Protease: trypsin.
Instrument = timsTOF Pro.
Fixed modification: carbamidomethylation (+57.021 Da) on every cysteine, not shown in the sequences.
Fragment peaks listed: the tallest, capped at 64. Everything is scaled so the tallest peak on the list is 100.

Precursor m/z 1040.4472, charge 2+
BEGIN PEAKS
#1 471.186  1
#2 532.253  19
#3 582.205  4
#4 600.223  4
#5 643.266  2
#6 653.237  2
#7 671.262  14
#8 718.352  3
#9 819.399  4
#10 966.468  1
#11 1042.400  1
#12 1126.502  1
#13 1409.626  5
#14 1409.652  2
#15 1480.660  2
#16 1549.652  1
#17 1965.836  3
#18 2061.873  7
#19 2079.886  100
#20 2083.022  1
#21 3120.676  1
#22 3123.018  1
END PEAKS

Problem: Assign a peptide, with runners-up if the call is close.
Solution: NPDGSEAPWCFTSVPEMR (0.99)

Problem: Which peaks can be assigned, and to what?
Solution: b5 (471.19), y4 (532.25), b6 (600.22), a7 (643.27), b7 (671.26), y6 (718.35), y7 (819.40), y8 (966.47), y9 (1126.50), y11 (1409.63), y12 (1480.66), y17 (1965.84), prec (2079.89)

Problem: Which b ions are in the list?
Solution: b5, b6 and b7.

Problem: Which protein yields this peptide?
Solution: Macrophage stimulating 1 (A0A8C7PL36, Oncorhynchus mykiss), residues 331 to 348; the same sequence is also encoded elsewhere (other genes: 14).

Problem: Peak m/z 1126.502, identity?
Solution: m/z: 1126.502 | Ion: y9 | Description: the last 9 residues (CFTSVPEMR), charge 1+

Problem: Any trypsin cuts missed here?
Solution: No missed sites.